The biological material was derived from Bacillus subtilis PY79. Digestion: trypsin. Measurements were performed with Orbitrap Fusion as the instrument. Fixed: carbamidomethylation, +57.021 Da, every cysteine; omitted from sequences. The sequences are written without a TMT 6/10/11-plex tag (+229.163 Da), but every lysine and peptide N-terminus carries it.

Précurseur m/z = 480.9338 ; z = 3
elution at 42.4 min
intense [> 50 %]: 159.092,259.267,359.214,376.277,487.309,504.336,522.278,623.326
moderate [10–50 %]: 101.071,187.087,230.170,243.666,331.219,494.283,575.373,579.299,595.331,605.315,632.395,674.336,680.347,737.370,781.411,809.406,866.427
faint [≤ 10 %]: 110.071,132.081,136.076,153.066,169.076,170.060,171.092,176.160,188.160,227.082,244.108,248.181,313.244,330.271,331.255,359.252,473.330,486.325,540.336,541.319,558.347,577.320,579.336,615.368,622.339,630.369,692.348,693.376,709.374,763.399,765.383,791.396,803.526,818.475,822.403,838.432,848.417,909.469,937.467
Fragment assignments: 101.071 [immonium Q]; 136.076 [immonium Y]; 159.092 [immonium W]; 230.170 [cleaved tag]; 244.108 [internal-WG]; 331.219 [a1]; 359.214 [b1]; 359.252 [y1-NH3]; 376.277 [y1]; 486.325 [y2-H2O]; 487.309 [y2-NH3]; 494.283 [a2]; 504.336 [y2]; 522.278 [b2]; 558.347 [y3-NH3]; 575.373 [y3]; 595.331 [a3]; 605.315 [b3-H2O]; 615.368 [y4-NH3]; 623.326 [b3]; 632.395 [y4]; 781.411 [a4]; 791.396 [b4-H2O]; 809.406 [b4]; 818.475 [y5]; 838.432 [a5]; 848.417 [b5-H2O]; 866.427 [b5]; 909.469 [a6]; 937.467 [b6]
Likeliest peptide: EYTWGAQK
Reliability: confident, 99%
Error: -1.3 ppm; Explained intensity: 74%; Bonds covered: 7 of 7; Source protein: Putative NAD(P)H nitroreductase YfkO (yfkO, O34475); Position in protein: 67-74; Observed mass: 1439.780 Da; Stretches of unproven order: none